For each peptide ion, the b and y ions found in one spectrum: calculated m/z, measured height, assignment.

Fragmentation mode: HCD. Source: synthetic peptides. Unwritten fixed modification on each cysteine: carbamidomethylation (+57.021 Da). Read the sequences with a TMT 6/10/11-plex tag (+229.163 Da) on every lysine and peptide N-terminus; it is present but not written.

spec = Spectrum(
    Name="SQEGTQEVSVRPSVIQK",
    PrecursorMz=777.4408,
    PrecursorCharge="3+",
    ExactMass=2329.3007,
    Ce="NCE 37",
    peakList=[(317.20,48,"b1"),(376.28,98,"y1"),(445.26,29,"b2"),(450.79,6,"y6++"),(504.33,46,"y2"),(574.30,40,"b3"),(617.42,32,"y3"),(621.89,11,"y9++"),(631.32,22,"b4"),(671.42,51,"y10++"),(715.88,34,"b11++"),(716.49,8,"y4"),(732.37,32,"b5"),(735.95,8,"y11++"),(799.97,11,"y12++"),(803.52,19,"y5"),(850.50,9,"y13++"),(857.45,15,"b14++"),(860.43,30,"b6"),(879.01,34,"y14++"),(900.57,100,"y6"),(913.99,10,"b15++"),(943.53,23,"y15++"),(978.02,8,"b16++"),(989.47,64,"b7"),(1007.56,20,"y16++"),(1175.57,11,"b9"),(1242.77,6,"y9"),(1274.64,8,"b10")]
)

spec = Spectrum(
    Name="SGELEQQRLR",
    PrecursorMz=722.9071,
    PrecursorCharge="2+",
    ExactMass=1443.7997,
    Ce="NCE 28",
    peakList=[(175.12,100,"y1"),(288.20,23,"y2"),(317.20,20,"b1"),(374.22,8,"b2"),(471.78,10,"y7++"),(503.27,51,"b3"),(579.31,31,"b8++"),(616.35,19,"b4"),(635.85,17,"b9++"),(700.42,35,"y5"),(745.39,61,"b5"),(873.45,15,"b6"),(942.55,27,"y7"),(1001.51,15,"b7"),(1157.61,10,"b8")]
)

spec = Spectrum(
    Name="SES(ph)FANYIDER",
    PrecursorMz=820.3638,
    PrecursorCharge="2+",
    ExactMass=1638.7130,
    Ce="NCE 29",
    peakList=[(175.12,25,"y1"),(304.16,100,"y2"),(317.20,7,"b1"),(419.19,5,"y3"),(446.24,12,"b2"),(532.27,3,"y4"),(695.34,3,"y5"),(809.38,5,"y6"),(831.35,2,"b5"),(880.42,6,"y7"),(945.39,6,"b6"),(1027.48,10,"y8"),(1108.45,3,"b7"),(1336.57,8,"b9")]
)

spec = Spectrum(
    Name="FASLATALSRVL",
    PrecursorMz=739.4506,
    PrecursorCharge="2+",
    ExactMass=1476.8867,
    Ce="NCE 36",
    peakList=[(132.10,12,"y1"),(231.17,17,"y2"),(377.24,74,"b1"),(448.28,61,"b2"),(474.30,18,"y4"),(535.31,56,"b3"),(587.39,17,"y5"),(624.37,100,"b10++"),(648.39,62,"b4"),(673.90,29,"b11++"),(719.43,67,"b5"),(759.47,24,"y7"),(820.48,32,"b6"),(830.51,39,"y8"),(891.51,65,"b7"),(943.59,20,"y9"),(1004.60,36,"b8"),(1030.63,45,"y10"),(1101.66,59,"y11")]
)

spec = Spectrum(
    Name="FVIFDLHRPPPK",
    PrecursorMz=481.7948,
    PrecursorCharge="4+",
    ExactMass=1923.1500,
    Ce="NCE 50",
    peakList=[(237.17,2,"y2++"),(285.69,5,"y3++"),(334.22,1,"y4++"),(376.28,27,"y1"),(377.24,100,"b1"),(473.33,34,"y2"),(476.31,63,"b2"),(480.80,2,"y6++"),(537.34,2,"y7++"),(570.38,21,"y3"),(589.39,13,"b3"),(594.86,1,"y8++"),(667.43,12,"y4"),(736.46,1,"b4"),(851.49,5,"b5")]
)

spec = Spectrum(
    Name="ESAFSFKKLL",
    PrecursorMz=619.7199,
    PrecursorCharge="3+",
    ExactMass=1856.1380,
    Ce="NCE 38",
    peakList=[(132.10,12,"y1"),(245.19,41,"y2"),(359.21,94,"b1"),(446.24,47,"b2"),(480.35,16,"y4++"),(517.28,58,"b3"),(597.40,34,"y6++"),(602.44,51,"y3"),(628.36,28,"b7++"),(664.35,35,"b4"),(670.94,49,"y7++"),(706.46,24,"y8++"),(749.97,100,"y9++"),(751.38,36,"b5"),(898.45,12,"b6"),(959.70,14,"y4"),(1193.80,11,"y6")]
)

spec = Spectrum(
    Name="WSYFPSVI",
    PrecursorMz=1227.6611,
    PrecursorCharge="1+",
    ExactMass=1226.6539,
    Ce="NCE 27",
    peakList=[(415.26,8,"y4"),(416.25,15,"b1"),(503.28,14,"b2"),(562.32,4,"y5"),(666.34,38,"b3"),(813.41,100,"b4"),(910.47,3,"b5"),(997.50,10,"b6"),(1096.57,21,"b7")]
)

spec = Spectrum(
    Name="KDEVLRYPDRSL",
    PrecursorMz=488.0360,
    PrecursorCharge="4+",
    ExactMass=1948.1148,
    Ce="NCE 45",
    peakList=[(132.10,9,"y1"),(219.13,7,"y2"),(294.16,4,"y5++"),(294.22,3,"b1++"),(351.73,64,"b2++"),(375.24,35,"y3"),(400.59,21,"b6+++"),(416.25,100,"b3++"),(453.74,2,"y7++"),(454.94,2,"b7+++"),(465.79,41,"b4++"),(490.26,8,"y4"),(510.29,1,"y8++"),(522.33,20,"b5++"),(525.64,21,"b9+++"),(559.82,6,"y9++"),(587.31,37,"y5"),(624.34,6,"y10++"),(681.85,2,"y11++"),(750.38,12,"y6"),(787.95,1,"b9++"),(831.50,2,"b3")]
)

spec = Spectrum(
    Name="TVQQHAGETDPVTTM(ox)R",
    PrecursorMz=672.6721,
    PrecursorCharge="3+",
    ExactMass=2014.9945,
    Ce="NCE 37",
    peakList=[(175.12,7,"y1"),(331.22,6,"b1"),(360.69,2,"y6++"),(412.23,63,"b5++"),(423.20,1,"y3"),(430.29,19,"b2"),(447.75,31,"b6++"),(476.26,20,"b7++"),(524.25,4,"y4"),(540.79,21,"b8++"),(558.34,48,"b3"),(591.31,5,"b9++"),(623.32,2,"y5"),(648.82,42,"b10++"),(665.81,2,"y12++"),(686.40,100,"b4"),(697.35,3,"b11++"),(720.37,31,"y6"),(746.88,4,"b12++"),(823.46,7,"b5"),(835.40,3,"y7"),(894.50,2,"b6"),(936.45,4,"y8"),(1065.49,1,"y9"),(1122.51,10,"y10"),(1193.55,6,"y11"),(1296.64,2,"b10")]
)

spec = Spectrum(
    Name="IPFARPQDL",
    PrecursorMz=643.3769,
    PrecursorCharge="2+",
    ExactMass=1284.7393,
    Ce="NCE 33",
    peakList=[(247.13,1,"y2"),(343.25,94,"b1"),(407.76,11,"b5++"),(440.31,1,"b2"),(472.24,12,"y4"),(520.32,2,"b7++"),(577.83,42,"b8++"),(628.34,2,"y5"),(658.41,4,"b4"),(699.38,2,"y6"),(814.51,3,"b5"),(846.45,3,"y7"),(943.50,100,"y8")]
)

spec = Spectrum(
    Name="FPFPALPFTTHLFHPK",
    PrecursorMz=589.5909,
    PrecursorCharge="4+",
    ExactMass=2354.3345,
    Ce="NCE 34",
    peakList=[(237.17,5,"y2++"),(305.70,2,"y3++"),(376.28,4,"y1"),(377.24,13,"b1"),(379.23,1,"y4++"),(435.77,2,"y5++"),(452.93,2,"y9+++"),(473.33,42,"y2"),(485.28,34,"y10+++"),(504.30,6,"y6++"),(522.97,3,"y11+++"),(554.83,5,"y7++"),(605.35,21,"y8++"),(610.39,10,"y3"),(621.36,47,"b3"),(678.88,17,"y9++"),(718.41,6,"b4"),(727.41,100,"y10++"),(757.46,10,"y4"),(783.95,5,"y11++"),(789.45,61,"b5"),(819.47,4,"y12++"),(868.00,2,"y13++"),(870.54,5,"y5"),(902.53,20,"b6"),(1007.60,2,"y6")]
)

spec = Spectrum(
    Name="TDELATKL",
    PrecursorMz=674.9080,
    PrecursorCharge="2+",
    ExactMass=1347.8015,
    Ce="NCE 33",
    peakList=[(331.22,26,"b1"),(446.24,100,"b2"),(489.36,20,"y2"),(575.29,44,"b3"),(590.41,33,"y3"),(609.36,94,"b7++"),(661.44,48,"y4"),(688.37,43,"b4"),(759.41,30,"b5"),(774.53,30,"y5"),(860.46,18,"b6"),(903.57,58,"y6"),(1018.60,23,"y7")]
)

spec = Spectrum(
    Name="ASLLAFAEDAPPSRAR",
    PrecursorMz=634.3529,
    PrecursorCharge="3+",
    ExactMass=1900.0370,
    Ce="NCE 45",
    peakList=[(175.12,21,"y1"),(246.16,8,"y2"),(293.67,11,"y5++"),(301.21,19,"b1"),(342.20,32,"y6++"),(377.72,27,"y7++"),(388.24,54,"b2"),(402.26,2,"y3"),(435.23,2,"y8++"),(489.29,3,"y4"),(501.32,97,"b3"),(535.27,2,"y10++"),(586.34,22,"y5"),(614.41,100,"b4"),(683.39,14,"y6"),(685.44,95,"b5"),(754.43,13,"y7"),(832.51,15,"b6"),(869.46,2,"y8"),(903.55,4,"b7"),(998.50,1,"y9"),(1032.59,1,"b8"),(1069.54,2,"y10"),(1147.62,4,"b9")]
)

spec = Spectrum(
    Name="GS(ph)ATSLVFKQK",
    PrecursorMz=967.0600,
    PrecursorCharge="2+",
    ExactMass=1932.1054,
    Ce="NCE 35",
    peakList=[(287.19,32,"b1"),(376.28,100,"y1"),(454.19,23,"b2"),(504.33,49,"y2"),(704.95,13,"y8++"),(715.40,17,"b9++"),(740.47,19,"y9++"),(779.43,65,"b10++"),(861.59,35,"y3"),(925.46,17,"b7"),(1008.66,58,"y4"),(1107.73,34,"y5"),(1307.85,21,"y7"),(1408.89,13,"y8"),(1479.93,21,"y9")]
)